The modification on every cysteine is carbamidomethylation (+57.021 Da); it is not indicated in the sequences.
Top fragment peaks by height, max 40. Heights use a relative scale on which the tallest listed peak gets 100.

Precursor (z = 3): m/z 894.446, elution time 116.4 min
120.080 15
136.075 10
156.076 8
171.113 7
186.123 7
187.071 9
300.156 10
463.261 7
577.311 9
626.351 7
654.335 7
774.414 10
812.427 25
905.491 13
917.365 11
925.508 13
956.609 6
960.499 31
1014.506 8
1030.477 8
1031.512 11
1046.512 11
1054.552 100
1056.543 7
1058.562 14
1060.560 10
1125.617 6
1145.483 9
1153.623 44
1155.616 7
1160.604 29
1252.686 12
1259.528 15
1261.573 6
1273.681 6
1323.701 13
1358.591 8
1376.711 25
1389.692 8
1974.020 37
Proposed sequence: RIQEVEGLEVVAVNDLTDDDMLAH
Confidence: fairly high
Modifications: none; Elemental formula: C113H185N31O42S; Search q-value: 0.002; Observed mass: 2680.316 Da; Residues whose order the peaks leave open: R1-V5, E6-G7, D15-L16, T17-A23
Assigned peaks:
* 156.076 = y1
* 171.113 = int GL
* 187.071 = int EG
* 300.156 = int EGL
* 463.261 = b8++
* 577.311 = b10++
* 626.351 = b5
* 812.427 = b7
* 917.365 = y8
* 925.508 = b8
* 1054.552 = b9
* 1125.617 = a10
* 1145.483 = y10
* 1153.623 = b10
* 1252.686 = b11
* 1259.528 = y11
* 1323.701 = b12
* 1358.591 = y12

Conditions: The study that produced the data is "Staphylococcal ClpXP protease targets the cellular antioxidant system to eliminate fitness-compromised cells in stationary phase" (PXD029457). The sample was obtained from Staphylococcus aureus. Cleavage enzyme: trypsin. For these measurements the instrument was Orbitrap Fusion Lumos.